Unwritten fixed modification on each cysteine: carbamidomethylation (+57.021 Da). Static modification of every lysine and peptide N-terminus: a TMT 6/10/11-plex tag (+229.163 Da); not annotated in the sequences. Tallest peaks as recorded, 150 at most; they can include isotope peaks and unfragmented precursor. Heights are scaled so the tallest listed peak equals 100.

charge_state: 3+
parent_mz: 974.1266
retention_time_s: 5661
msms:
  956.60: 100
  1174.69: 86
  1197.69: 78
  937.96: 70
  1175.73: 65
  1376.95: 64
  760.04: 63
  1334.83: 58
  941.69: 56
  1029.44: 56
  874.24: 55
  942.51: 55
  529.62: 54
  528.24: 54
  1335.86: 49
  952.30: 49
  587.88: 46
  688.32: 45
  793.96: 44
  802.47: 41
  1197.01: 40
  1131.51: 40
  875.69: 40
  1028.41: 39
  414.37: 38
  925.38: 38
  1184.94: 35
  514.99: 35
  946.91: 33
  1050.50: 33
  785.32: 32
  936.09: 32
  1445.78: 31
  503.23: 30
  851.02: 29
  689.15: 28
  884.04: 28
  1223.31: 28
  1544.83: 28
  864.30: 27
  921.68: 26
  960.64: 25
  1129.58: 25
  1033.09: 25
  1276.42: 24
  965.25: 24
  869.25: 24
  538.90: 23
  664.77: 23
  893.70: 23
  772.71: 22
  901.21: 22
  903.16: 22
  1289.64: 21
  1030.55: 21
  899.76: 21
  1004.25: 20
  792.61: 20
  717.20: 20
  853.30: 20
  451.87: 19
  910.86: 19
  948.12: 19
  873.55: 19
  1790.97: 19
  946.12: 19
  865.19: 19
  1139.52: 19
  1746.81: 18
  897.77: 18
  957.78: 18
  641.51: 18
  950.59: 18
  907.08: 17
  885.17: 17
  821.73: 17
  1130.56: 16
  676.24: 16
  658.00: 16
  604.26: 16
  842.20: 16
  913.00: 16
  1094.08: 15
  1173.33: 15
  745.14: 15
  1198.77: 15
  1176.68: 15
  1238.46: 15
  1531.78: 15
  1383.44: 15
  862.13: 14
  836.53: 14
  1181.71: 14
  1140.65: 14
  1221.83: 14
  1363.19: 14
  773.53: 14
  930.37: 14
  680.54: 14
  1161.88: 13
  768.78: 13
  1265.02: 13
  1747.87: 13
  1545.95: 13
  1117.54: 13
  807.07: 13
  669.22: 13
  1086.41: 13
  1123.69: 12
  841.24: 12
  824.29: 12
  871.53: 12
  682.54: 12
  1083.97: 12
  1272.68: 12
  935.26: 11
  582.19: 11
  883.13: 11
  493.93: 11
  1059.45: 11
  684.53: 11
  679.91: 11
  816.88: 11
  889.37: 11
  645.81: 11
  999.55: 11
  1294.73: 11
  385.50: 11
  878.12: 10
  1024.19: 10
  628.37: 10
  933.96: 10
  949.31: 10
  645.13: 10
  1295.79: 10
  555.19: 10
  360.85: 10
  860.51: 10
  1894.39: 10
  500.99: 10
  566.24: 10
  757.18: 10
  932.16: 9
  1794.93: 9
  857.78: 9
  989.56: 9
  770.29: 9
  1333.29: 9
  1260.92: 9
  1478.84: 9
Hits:
* ALPSASTM[+15.9949]AVCPLSCTPENCPQQR, probability 99%
Modified residues: oxidation on M8
Molecular formula: C116[13C]4H199N34[15N]O41S4
Monoisotopic mass: 2919.3550 Da
Mass error: +1.0 ppm
Backbone bonds with an ion: 10 of 23
Protein match: Cation Diffusion Facilitator (PAPYR_6479, A0ABQ8UFA7)
Order not fixed by the main ion series: A1-L2, P3-V10, P12-L13, P17-E18, P21-R24
Peak labels:
528.24: y4
688.32: y5
802.47: y6
1028.41: y8
514.99: y8^2
1129.58: y9
1289.64: y10
793.96: y13^2
1746.81: y14
874.24: y14^2
414.37: b2
1174.69: b10
1334.83: b11
1544.83: b13
946.91: b16^2
1197.01: b20^2
1130.56: y9 M+1
1175.73: b10 M+1
1335.86: b11 M+1
1545.95: b13 M+1
1747.87: y14 M+1

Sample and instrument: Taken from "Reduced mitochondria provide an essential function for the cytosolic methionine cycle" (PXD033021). The sample was taken from Paratrimastix pyriformis. Conditions of this sample: material: cells; tmt channels: differential centrifugation subcellular fractions (LOPIT). Proteolysis: trypsin. The peptide ions were fragmented by CID; the mass spectrometer was Orbitrap Fusion. Fragment masses are of low resolution, good to about 0.5 m/z.